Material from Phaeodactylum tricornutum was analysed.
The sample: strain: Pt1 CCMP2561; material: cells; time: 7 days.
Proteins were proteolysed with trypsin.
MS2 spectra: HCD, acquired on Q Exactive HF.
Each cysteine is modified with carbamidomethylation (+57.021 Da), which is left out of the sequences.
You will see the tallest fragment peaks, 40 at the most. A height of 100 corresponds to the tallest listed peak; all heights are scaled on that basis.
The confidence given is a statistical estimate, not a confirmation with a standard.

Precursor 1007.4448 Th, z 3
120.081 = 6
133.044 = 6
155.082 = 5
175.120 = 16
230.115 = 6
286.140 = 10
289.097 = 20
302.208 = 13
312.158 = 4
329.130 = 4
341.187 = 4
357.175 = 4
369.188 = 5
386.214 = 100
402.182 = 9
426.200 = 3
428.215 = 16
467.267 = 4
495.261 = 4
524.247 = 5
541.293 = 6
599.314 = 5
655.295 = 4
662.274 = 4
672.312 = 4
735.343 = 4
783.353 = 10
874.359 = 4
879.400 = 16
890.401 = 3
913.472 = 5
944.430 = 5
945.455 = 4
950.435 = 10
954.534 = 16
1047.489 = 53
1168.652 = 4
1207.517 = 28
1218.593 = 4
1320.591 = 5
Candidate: DGLAALCGCPGSGPVCQLCPAGSSFDPNR
Assignment confidence: 90%
PTMs: only the fixed ones; Calculated monoisotopic mass: 3019.3045 Da; Error: +2.7 ppm; Bond coverage: 12 of 28; From protein: Uncharacterized protein (PTTT1_LOCUS8877, A0A8J9S1H3); Species: Phaeodactylum tricornutum; Precursor neutral mass: 3019.313 Da; Order taken from the database: D1-L3, C7-Q17, G22-S23, S24-D26, P27-N28
Peak assignments: y1 175.120, y3 386.214, y6 735.343, y8 879.400, y9 950.435, y10 1047.489, y10++ 524.247, y11 1207.517, y12 1320.591, b3 286.140, b4 357.175, b5 428.215, b6 541.293, y3-NH3 369.188, internal PG 155.082, internal CQ 289.097, internal CPA 329.130, internal CQL 402.182, internal PGSGPV 495.261, imm F 120.081, imm C(cam) 133.044